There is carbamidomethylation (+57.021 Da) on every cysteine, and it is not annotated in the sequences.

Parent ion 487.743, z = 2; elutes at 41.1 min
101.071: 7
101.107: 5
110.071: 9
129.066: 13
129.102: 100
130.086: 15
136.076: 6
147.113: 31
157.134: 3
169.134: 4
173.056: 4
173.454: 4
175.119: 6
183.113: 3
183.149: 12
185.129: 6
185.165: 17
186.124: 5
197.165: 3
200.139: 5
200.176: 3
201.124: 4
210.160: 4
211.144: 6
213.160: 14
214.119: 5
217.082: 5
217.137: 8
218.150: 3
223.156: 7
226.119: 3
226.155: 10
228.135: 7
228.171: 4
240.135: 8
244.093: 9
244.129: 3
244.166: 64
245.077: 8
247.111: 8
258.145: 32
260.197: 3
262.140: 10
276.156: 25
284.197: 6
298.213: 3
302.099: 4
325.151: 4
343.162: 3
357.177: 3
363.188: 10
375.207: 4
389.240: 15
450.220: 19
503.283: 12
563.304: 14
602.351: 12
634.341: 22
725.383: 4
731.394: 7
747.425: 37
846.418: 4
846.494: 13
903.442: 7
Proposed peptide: AGDEVNLEK (secure)
Mods: none
Formula: C40H67N11O17
Bond coverage: 8 of 8
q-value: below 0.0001
Organism: Fusobacterium nucleatum
Observed mass: 973.471 Da
Residues the ladder does not order: none
What each peak is:
101.071: 7 <a2>
101.107: 5 <immonium K>
110.071: 9 <?>
129.066: 13 <b2>
129.102: 100 <y1-H2O>
130.086: 15 <y1-NH3>
136.076: 6 <?>
147.113: 31 <y1>
157.134: 3 <?>
169.134: 4 <?>
173.056: 4 <?>
173.454: 4 <?>
175.119: 6 <?>
183.113: 3 <?>
183.149: 12 <?>
185.129: 6 <?>
185.165: 17 <?>
186.124: 5 <?>
197.165: 3 <?>
200.139: 5 <?>
200.176: 3 <?>
201.124: 4 <?>
210.160: 4 <?>
211.144: 6 <?>
213.160: 14 <?>
214.119: 5 <?>
217.082: 5 <?>
217.137: 8 <?>
218.150: 3 <?>
223.156: 7 <?>
226.119: 3 <?>
226.155: 10 <?>
228.135: 7 <?>
228.171: 4 <?>
240.135: 8 <?>
244.093: 9 <b3>
244.129: 3 <?>
244.166: 64 <?>
245.077: 8 <?>
247.111: 8 <?>
258.145: 32 <y2-H2O>
260.197: 3 <?>
262.140: 10 <?>
276.156: 25 <y2>
284.197: 6 <?>
298.213: 3 <?>
302.099: 4 <int(GDE)>
325.151: 4 <int(EVN-H2O)>
343.162: 3 <int(EVN)>
357.177: 3 <int(NLE)>
363.188: 10 <?>
375.207: 4 <?>
389.240: 15 <y3>
450.220: 19 <?>
503.283: 12 <y4>
563.304: 14 <?>
602.351: 12 <y5>
634.341: 22 <?>
725.383: 4 <?>
731.394: 7 <y6>
747.425: 37 <?>
846.418: 4 <y7>
846.494: 13 <?>
903.442: 7 <y8>
Probable co-eluting peptide: KVIALSTDK [z=2] - b2 228.171, y2 262.140, y3 363.188, y4 450.220, y5 563.304, y6 634.341, y7 747.425, y8 846.494

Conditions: The analysed material came from Fusobacterium nucleatum subsp. nucleatum ATCC 23726. Experimental condition: strain: ATCC 23726; material: cells; genome: NZ_CP028109.1. The protein sample was treated with trypsin for digestion. The spectra come from Orbitrap Fusion, and fragmentation was by HCD.